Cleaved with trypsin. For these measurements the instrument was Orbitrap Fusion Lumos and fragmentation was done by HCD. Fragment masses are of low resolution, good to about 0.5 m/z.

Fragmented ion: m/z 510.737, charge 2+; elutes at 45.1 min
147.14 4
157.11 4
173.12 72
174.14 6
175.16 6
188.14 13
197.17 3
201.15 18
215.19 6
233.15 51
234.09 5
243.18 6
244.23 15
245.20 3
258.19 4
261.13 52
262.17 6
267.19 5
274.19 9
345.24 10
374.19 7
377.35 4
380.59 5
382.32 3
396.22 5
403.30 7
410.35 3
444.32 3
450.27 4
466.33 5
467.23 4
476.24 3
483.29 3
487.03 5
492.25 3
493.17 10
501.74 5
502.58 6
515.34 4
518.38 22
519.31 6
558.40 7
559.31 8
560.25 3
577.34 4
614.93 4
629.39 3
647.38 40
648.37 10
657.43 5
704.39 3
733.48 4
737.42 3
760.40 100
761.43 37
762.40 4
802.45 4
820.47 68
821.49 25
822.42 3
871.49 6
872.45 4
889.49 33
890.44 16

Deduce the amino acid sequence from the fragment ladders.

The neutral mass calculated from the precursor m/z 510.737 and charge 2+ is 1019.459 Da.

Take water plus a proton (19.018) as the start and read the y series from the C-terminus:
y1 175.16: +156.14 = R
y2 274.19: +99.03 = V
y3 403.30: +129.11 = E
y4 518.38: +115.08 = D
y5 647.38: +129.00 = E
y6 760.40: +113.02 = L/I
y7 889.49: +129.09 = E
Remaining mass between the last y ion and MH+: 130.98 = M

Start at 1.007 (a proton) and follow the b series from the N-terminus:
b2 261.13: +260.12 = possibly E + M, or F + L/I, or L/I + M(+15.99), or P + Y (order not shown)
b3 374.19: +113.06 = L/I

Peptide matched to the spectrum: MELEDEVR, computed mass 1019.459 Da. Note that the steps do not separate L from I.

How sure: 0.99
Ion assignments:
m/z 175.16: y1+
m/z 274.19: y2+
m/z 403.30: y3+
m/z 518.38: y4+
m/z 647.38: y5+
m/z 760.40: y6+
m/z 889.49: y7+
m/z 261.13: b2+
m/z 374.19: b3+
m/z 157.11: y1-H2O+
m/z 629.39: y5-H2O+
m/z 871.49: y7-H2O+
m/z 243.18: b2-H2O+
m/z 233.15: a2+
m/z 519.31: y4+ iso1
m/z 648.37: y5+ iso1
m/z 761.43: y6+ iso1
m/z 890.44: y7+ iso1